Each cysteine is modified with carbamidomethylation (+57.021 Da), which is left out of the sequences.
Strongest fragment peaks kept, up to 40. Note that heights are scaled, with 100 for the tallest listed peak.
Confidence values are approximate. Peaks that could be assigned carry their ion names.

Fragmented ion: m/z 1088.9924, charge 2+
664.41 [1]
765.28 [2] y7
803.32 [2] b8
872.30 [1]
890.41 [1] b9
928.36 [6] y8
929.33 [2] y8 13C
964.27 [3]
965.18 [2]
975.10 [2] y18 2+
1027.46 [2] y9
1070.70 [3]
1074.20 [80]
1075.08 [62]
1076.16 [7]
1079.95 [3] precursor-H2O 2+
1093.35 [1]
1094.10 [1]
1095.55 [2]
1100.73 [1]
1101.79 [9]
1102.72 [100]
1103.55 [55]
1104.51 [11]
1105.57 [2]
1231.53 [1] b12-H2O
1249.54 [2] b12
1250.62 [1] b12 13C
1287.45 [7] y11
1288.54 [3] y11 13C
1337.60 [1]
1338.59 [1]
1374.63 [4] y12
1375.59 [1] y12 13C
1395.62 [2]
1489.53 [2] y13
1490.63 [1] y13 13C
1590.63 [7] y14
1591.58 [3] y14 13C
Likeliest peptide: IDSTGITDSPYVYTDEDGTK
Estimated probability: 90%
Mods: none
Molecular formula: C93H141N21O39
Monoisotopic mass: 2175.9696 Da
Error: +0.3 ppm
Intensity explained: 13%
Bond coverage: 8 of 19
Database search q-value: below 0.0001
From protein: Uncharacterized protein (B2M23_00660, A0AAC9QR19)
Location: 586-605
Stretches of unproven order: I1-D2, S3-I6, P10-Y11, T14-K20

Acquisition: Organism of origin: Eubacterium limosum. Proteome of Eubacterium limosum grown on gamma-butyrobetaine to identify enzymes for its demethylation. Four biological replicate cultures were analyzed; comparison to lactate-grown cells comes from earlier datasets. Sample conditions: strain: ATCC 8486; genome: CP019962.1; material: cells; treatment: gamma-butyrobetaine as growth substrate; dose: 50 mM; medium: defined anaerobic low salt medium. For digestion, trypsin was used. The instrument in this experiment was Orbitrap Fusion. Fragment tolerance: 0.5 m/z.